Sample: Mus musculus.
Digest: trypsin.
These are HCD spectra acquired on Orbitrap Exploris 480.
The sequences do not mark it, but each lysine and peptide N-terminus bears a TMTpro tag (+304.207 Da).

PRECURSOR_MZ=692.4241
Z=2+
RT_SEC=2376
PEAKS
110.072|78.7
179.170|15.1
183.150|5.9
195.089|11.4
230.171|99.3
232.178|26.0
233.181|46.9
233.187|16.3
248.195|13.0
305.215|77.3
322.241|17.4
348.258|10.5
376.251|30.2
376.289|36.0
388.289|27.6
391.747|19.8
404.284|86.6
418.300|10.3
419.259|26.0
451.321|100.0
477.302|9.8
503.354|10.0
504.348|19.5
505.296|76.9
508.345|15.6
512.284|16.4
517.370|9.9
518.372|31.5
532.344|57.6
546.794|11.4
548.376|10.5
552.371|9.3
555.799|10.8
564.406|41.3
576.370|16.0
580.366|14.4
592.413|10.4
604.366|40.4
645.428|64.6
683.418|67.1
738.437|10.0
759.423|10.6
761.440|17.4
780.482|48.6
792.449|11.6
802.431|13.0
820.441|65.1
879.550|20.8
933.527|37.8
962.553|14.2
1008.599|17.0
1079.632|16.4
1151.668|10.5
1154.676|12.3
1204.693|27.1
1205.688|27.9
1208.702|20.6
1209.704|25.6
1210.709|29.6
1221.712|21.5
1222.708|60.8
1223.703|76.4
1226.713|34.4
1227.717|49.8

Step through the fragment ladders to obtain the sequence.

The precursor has m/z 692.4241 and charge 2+, which gives a neutral mass of 1382.834 Da.

The y-ion series, read from the C-terminus, with a start of 19.018 (water plus a proton):
y1 451.321: +432.303 = K(+304.21)
y2 564.406: +113.085 = L/I
y4 780.482: +216.076 = maybe C + L/I, or D + T, or E + S; order not shown
y5 879.550: +99.068 = V
y6 1008.599: +129.049 = E
Whole peptide (MH+) minus the last y ion: 375.24 = A with the terminal +304.21

b series, read from the N-terminus, beginning at a proton (1.007):
b1 376.251: +375.244 = A with the terminal +304.21
b2 505.296: +129.045 = E
b3 604.366: +99.070 = V
b5 820.441: +216.075 = maybe C + L/I, or D + T, or E + S; order not shown
b6 933.527: +113.086 = L/I
From the last b ion to the whole peptide (MH+ - H2O): 432.30 = K(+304.21)

These singly charged ions give only part of the sequence: AEV(216.075 Da)LK. Each L may be isoleucine.

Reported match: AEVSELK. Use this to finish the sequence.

216.075: SE, 216.075 by calculation
Its calculated mass is 1382.827 Da, and the precursor gives 1382.834.

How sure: 98%
Marked peaks:
451.321: y1
564.406: y2
780.482: y4
879.550: y5
1008.599: y6
376.251: b1
505.296: b2
604.366: b3
820.441: b5
933.527: b6
802.431: b5-H2O
348.258: a1
477.302: a2
576.370: a3
792.449: a5
683.418: prec-H2O²⁺
305.215: cleaved tag